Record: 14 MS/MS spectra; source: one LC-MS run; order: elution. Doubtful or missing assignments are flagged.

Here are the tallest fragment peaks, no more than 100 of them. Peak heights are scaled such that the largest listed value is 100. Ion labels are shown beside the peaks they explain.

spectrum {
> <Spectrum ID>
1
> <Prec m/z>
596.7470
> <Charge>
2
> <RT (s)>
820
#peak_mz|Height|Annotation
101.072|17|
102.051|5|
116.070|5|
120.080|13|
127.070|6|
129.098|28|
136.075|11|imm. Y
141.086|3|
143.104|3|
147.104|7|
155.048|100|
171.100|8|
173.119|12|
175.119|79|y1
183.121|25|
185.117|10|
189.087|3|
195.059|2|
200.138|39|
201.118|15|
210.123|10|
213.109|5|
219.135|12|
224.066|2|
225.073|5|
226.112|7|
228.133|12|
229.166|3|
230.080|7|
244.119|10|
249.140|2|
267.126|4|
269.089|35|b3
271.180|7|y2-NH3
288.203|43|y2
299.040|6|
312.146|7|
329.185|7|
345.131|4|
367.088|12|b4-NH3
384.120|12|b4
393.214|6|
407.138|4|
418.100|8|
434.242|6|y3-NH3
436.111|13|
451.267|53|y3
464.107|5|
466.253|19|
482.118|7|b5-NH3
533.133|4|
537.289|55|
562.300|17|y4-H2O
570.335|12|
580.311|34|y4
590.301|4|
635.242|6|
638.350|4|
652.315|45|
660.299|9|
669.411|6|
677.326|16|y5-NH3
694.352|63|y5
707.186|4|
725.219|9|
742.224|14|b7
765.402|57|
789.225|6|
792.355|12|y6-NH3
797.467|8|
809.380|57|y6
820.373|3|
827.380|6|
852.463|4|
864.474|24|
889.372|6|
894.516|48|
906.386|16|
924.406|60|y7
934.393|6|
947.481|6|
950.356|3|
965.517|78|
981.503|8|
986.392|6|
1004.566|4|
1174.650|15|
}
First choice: GN(-17.03)NDDNEYLR
Reliability: likely, 65%
Not ruled out: GNN(-17.03)DDNEYLR, long shot, 5%
Positional isomers that this scan does not fully resolve.
Observed mass: 1191.479 Da

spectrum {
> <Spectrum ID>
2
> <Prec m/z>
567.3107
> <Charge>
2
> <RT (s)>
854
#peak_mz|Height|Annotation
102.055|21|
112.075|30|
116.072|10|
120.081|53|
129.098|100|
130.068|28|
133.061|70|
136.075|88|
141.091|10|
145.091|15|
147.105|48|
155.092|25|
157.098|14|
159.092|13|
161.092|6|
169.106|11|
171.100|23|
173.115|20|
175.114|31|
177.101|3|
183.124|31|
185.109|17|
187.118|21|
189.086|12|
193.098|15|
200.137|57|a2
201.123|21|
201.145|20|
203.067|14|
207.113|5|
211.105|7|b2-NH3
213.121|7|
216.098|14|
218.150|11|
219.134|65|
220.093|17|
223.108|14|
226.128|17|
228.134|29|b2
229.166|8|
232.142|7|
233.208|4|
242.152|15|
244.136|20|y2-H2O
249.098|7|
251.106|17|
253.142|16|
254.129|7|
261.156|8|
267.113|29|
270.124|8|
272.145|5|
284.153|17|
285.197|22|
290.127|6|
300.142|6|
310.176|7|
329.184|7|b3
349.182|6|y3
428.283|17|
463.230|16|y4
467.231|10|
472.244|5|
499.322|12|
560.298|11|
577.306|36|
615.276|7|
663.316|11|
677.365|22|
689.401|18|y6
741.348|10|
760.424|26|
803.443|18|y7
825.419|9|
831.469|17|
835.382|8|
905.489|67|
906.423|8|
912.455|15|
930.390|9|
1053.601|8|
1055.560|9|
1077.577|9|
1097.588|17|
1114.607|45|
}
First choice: QVTNILNSSR via the M+2 peak
Reliability: toss-up, 45%
Observed mass: 1132.607 Da (M+2 peak)

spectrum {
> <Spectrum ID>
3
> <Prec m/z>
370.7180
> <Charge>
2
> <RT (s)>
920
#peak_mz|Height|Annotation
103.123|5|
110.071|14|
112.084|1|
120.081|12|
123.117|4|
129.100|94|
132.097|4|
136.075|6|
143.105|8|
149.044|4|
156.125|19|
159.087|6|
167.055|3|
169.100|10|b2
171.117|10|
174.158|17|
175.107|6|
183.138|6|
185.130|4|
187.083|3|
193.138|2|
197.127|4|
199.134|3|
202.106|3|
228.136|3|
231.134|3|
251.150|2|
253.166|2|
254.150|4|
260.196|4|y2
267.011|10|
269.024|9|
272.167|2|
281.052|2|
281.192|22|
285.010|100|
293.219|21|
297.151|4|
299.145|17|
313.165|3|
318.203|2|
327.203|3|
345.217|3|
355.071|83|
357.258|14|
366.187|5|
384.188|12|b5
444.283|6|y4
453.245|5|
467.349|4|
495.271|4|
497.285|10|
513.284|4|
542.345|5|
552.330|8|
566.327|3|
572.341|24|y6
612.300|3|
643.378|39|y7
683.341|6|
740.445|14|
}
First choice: PAGASPLK
Reliability: likely, 80%
Observed mass: 739.421 Da

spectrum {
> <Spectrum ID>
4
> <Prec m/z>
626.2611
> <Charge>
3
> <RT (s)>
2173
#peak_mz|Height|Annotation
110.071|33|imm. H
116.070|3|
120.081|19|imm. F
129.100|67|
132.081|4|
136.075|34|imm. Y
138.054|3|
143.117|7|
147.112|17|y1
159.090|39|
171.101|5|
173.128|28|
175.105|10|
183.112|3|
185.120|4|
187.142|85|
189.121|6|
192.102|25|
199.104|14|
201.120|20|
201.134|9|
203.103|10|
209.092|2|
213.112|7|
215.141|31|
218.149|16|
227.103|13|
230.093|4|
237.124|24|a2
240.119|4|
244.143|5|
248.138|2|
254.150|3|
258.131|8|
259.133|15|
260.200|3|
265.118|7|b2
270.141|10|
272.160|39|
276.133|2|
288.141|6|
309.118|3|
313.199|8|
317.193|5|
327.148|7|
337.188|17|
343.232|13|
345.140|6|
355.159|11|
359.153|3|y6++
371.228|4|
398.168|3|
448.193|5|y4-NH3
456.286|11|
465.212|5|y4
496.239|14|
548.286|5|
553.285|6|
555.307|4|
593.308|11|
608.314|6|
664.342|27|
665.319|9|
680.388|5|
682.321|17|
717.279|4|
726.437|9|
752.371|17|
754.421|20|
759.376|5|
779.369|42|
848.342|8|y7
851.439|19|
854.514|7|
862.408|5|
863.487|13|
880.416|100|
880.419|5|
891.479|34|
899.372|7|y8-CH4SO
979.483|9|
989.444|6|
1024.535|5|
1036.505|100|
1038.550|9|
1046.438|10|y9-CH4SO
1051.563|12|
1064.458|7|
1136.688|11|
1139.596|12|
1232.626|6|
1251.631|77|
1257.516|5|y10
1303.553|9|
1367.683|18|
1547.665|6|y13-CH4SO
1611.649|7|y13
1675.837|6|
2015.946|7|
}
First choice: YTPEQFFDMHDM(+15.99)GNK via the M+1 peak
Reliability: toss-up, 45%
Observed mass: 1875.761 Da (M+1 peak)

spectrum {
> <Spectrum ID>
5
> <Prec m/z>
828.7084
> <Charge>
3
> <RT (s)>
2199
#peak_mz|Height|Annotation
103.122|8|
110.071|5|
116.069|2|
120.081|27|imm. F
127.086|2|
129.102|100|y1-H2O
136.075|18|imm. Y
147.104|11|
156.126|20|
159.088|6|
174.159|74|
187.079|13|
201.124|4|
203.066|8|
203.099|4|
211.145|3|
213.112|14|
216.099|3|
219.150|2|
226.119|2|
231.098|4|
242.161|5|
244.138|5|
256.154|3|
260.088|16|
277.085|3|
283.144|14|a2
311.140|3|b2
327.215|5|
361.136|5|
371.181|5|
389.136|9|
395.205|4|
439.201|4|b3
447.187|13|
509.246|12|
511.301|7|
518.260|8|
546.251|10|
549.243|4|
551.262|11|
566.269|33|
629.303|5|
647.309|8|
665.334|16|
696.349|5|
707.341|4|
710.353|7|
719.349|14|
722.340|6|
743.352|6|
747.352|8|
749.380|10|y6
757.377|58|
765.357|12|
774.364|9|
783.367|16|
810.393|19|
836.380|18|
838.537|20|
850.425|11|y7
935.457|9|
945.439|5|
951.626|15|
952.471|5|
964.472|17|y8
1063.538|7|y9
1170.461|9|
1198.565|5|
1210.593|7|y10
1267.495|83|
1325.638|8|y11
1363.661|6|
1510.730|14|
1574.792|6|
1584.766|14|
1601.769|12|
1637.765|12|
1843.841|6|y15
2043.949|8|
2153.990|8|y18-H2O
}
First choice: FYQAEM(+15.99)EELDFVNTTEESRK via the M+2 peak
Reliability: very likely, 90%
Calculated monoisotopic mass: 2481.1006 Da
Observed mass: 2483.103 Da (M+2 peak)

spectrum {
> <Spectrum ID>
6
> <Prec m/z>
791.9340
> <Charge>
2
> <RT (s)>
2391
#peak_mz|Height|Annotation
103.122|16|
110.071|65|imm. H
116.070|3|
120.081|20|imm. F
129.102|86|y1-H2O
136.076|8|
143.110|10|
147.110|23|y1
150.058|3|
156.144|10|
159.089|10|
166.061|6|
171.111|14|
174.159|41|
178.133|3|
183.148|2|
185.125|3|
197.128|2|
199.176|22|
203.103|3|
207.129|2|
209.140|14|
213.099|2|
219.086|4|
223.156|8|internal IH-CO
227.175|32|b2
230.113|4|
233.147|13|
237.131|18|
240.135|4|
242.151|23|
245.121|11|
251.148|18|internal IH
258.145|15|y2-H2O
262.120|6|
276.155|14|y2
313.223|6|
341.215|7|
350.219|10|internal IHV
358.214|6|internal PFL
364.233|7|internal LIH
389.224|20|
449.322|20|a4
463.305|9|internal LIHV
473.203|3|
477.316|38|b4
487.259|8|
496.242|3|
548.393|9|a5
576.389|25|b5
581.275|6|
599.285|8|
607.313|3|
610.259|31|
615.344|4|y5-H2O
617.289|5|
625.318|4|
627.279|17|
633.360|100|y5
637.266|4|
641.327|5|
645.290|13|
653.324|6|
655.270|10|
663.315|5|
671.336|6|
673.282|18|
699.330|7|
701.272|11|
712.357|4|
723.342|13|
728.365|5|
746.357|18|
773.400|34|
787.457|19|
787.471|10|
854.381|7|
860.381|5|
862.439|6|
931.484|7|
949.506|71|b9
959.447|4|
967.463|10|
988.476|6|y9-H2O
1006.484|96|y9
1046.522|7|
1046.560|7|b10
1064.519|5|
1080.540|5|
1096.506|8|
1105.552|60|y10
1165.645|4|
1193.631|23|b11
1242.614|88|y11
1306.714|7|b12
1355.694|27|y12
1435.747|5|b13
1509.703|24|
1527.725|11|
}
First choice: ILIHVGSNDPFLEK via the M+1 peak
Reliability: near certain, 99%
Calculated monoisotopic mass: 1580.8562 Da
Observed mass: 1581.853 Da (M+1 peak)

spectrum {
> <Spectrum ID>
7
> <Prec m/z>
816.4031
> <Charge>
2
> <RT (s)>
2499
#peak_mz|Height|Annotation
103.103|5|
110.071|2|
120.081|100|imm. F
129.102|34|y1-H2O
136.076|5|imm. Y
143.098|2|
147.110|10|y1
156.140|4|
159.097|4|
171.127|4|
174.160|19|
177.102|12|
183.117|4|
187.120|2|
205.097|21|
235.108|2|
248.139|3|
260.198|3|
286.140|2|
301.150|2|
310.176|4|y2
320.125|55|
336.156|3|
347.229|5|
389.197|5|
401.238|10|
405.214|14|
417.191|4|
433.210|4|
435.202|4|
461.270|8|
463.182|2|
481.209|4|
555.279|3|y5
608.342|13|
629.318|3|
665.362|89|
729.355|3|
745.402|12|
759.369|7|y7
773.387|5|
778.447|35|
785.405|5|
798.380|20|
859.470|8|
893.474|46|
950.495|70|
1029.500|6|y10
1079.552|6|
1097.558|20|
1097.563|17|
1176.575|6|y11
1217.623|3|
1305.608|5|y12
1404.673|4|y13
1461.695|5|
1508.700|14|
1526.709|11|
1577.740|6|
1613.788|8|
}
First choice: QVVEFGNVGFSGTYK
Reliability: likely, 80%
Observed mass: 1630.792 Da

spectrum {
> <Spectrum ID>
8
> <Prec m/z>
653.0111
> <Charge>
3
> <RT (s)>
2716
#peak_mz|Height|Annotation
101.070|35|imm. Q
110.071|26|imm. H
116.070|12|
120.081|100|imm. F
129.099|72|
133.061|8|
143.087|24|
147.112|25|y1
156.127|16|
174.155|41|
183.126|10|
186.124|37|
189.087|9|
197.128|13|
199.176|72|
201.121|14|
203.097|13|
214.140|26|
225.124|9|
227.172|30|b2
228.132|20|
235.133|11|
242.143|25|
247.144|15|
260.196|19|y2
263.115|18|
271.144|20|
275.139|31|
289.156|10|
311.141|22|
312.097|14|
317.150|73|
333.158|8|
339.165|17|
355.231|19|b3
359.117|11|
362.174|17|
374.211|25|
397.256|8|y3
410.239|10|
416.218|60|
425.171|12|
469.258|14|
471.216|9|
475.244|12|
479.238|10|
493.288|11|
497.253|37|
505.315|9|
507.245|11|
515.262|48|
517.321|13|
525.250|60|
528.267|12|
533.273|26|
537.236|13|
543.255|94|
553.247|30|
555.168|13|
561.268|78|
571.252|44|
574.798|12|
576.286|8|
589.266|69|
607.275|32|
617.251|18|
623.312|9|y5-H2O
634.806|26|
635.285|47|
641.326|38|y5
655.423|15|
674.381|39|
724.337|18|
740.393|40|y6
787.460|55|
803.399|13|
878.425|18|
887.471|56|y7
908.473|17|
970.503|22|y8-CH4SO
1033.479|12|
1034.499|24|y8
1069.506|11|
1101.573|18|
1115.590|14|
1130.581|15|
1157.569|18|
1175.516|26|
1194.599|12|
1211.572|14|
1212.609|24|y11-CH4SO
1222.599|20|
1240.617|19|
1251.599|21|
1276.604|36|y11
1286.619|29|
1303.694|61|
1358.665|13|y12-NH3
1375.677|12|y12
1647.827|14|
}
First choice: LLQLNVGNAM(+15.99)FVDEHLK
Reliability: near certain, 99%
Calculated monoisotopic mass: 1956.0139 Da
Precursor mass error: -1.2 ppm
Observed mass: 1956.011 Da

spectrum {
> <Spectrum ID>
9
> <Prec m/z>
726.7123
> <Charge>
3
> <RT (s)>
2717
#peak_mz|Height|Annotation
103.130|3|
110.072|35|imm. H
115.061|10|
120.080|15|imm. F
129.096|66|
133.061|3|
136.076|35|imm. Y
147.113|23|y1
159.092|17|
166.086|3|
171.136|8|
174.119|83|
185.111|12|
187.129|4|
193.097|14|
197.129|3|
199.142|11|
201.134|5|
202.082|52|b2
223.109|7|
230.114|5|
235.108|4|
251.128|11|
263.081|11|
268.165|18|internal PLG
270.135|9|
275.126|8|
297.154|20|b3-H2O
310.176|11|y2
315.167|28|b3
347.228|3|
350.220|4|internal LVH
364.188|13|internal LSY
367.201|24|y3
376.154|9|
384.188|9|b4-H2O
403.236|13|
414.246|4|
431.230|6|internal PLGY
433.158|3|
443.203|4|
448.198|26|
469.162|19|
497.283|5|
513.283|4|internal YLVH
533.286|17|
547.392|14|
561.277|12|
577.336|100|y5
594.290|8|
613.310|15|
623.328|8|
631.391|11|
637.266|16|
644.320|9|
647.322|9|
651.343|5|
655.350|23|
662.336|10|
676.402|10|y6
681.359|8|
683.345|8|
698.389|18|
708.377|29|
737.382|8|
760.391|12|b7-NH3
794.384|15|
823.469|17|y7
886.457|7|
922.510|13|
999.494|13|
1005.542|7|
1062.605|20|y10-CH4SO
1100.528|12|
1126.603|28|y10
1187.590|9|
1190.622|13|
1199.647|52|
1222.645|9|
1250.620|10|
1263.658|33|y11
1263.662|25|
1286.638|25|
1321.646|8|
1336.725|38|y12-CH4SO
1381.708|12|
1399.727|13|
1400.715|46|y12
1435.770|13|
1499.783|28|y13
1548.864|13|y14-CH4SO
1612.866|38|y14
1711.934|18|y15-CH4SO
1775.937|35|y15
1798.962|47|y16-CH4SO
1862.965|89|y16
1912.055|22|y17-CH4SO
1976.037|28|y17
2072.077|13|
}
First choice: NSLSYLVHHGM(+15.99)VFVPLGYK via the M+1 peak
Reliability: near certain, 99%
Calculated monoisotopic mass: 2176.1139 Da
Observed mass: 2177.115 Da (M+1 peak)

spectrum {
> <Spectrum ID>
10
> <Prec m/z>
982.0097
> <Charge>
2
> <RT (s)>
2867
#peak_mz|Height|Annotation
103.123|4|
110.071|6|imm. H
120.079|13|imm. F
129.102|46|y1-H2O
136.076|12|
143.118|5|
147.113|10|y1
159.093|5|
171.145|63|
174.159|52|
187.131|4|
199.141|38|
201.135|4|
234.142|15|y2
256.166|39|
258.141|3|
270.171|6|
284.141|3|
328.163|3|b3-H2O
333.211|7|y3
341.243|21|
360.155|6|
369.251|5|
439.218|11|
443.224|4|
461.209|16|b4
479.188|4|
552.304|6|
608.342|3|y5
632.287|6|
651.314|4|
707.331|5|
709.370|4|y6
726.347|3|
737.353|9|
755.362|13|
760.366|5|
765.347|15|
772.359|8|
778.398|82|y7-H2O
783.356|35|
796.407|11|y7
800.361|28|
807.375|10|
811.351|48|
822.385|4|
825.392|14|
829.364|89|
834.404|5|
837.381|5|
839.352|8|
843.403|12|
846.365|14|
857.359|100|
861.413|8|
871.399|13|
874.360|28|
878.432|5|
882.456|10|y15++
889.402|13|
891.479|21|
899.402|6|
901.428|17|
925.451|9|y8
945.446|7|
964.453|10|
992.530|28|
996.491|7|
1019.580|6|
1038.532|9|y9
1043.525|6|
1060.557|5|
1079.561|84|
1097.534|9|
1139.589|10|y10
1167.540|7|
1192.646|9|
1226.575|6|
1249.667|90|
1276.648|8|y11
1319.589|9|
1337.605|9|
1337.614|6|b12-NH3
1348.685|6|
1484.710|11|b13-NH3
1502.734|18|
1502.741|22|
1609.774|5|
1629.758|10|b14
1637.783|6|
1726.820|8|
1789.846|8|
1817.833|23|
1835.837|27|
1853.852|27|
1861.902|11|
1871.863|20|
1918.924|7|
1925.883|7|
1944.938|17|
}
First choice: TPFDPKHTIESTFQVSK via the M+1 peak
Reliability: likely, 65%
Observed mass: 1962.005 Da (M+1 peak)

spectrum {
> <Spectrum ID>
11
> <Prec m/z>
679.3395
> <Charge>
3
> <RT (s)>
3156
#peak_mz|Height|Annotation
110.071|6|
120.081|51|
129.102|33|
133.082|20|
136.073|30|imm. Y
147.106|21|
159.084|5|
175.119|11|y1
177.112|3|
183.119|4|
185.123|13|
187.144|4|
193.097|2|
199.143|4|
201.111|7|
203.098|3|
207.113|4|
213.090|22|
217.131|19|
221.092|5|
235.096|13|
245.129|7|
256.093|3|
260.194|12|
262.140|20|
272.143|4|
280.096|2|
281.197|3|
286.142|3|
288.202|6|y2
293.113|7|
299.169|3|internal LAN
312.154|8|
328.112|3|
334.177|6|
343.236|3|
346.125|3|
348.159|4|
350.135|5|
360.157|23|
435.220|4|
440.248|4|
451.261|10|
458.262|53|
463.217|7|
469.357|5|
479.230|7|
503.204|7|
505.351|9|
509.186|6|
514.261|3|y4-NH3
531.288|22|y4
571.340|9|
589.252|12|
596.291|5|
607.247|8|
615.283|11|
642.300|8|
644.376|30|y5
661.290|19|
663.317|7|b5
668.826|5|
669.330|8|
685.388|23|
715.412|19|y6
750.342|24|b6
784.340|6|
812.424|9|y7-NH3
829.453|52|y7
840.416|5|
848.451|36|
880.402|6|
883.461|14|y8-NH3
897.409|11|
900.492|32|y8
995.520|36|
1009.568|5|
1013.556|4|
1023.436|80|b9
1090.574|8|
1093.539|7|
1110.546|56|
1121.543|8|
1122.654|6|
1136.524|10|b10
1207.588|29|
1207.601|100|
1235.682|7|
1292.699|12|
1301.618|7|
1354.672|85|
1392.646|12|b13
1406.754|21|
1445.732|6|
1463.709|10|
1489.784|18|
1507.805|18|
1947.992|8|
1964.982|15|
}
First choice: YRDDLSASDLANAINEIR
Reliability: near certain, 99%
Calculated monoisotopic mass: 2034.9970 Da
Precursor mass error: -0.2 ppm
Observed mass: 2034.997 Da

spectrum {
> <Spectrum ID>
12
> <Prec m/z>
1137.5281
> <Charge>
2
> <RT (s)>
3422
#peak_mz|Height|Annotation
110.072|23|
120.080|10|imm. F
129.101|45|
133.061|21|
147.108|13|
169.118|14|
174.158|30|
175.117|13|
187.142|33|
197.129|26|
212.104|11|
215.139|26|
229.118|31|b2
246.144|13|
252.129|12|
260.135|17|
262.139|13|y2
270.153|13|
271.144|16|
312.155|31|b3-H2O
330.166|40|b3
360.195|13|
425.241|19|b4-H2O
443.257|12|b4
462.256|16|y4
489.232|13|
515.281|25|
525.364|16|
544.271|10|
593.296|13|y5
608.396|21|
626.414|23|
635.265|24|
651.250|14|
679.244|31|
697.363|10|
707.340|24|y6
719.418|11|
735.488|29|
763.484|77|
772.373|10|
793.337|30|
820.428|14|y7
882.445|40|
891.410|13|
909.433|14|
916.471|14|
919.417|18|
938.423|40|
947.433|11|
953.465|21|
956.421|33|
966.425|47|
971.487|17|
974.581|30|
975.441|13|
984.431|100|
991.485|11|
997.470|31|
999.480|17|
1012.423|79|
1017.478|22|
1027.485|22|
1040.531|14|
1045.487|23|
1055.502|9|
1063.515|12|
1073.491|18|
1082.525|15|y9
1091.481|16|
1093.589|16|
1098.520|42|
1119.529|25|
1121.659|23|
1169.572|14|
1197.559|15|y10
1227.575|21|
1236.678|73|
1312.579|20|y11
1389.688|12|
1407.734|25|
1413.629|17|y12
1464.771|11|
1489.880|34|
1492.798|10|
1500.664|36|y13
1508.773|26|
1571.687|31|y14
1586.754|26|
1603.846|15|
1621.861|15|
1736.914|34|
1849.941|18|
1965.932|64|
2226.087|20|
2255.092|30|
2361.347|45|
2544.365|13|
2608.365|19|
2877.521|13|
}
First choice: VETIMQASTDDDFLNMTVDK via the M+1 peak
Reliability: very likely, 90%
Calculated monoisotopic mass: 2272.0239 Da
Observed mass: 2273.042 Da (M+1 peak)

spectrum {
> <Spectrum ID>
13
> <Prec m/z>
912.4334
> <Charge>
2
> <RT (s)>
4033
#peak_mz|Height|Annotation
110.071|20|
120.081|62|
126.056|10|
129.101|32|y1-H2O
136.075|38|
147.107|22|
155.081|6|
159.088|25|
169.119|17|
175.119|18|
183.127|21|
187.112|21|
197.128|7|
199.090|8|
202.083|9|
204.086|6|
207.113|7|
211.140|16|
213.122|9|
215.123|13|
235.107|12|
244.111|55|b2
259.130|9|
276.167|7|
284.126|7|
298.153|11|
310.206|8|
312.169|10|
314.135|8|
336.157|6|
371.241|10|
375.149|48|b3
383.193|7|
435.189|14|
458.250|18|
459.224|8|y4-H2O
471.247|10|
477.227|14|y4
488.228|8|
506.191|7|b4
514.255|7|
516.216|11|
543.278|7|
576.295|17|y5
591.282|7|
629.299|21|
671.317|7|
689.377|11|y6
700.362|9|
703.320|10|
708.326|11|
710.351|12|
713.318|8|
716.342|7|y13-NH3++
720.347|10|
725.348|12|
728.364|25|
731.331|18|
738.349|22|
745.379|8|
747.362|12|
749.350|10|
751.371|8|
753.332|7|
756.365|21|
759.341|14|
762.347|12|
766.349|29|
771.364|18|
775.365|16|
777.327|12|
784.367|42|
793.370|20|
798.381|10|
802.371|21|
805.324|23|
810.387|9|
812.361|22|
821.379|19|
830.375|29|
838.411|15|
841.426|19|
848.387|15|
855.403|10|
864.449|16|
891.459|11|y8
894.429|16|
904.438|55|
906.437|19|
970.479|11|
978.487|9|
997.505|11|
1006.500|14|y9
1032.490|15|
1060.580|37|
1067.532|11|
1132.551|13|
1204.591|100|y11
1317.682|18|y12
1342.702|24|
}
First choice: GWMMLPTDMALVQDSK via the M+1 peak
Reliability: near certain, 99%
Calculated monoisotopic mass: 1821.8463 Da
Observed mass: 1822.852 Da (M+1 peak)

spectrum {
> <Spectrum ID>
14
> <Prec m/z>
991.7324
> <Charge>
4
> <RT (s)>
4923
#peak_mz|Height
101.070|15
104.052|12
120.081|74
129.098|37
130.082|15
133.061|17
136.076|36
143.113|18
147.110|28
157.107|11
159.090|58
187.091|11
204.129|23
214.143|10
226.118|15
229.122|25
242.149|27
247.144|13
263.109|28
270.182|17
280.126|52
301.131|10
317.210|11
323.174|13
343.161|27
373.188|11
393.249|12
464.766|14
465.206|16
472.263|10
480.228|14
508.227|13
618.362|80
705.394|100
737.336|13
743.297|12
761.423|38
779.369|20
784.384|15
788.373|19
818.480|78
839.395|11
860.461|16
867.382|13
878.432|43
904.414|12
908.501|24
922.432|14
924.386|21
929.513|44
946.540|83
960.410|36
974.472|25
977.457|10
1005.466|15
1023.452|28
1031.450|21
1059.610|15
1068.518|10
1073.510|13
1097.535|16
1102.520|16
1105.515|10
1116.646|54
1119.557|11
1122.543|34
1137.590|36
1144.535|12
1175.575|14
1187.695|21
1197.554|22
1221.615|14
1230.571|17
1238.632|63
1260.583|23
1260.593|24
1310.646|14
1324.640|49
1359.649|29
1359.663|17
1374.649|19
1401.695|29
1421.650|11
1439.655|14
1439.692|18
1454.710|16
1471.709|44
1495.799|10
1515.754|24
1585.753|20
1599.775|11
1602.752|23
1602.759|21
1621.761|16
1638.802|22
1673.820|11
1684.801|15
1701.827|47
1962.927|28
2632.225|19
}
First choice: unidentified
Observed mass: 3962.900 Da

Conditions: Digestion: trypsin.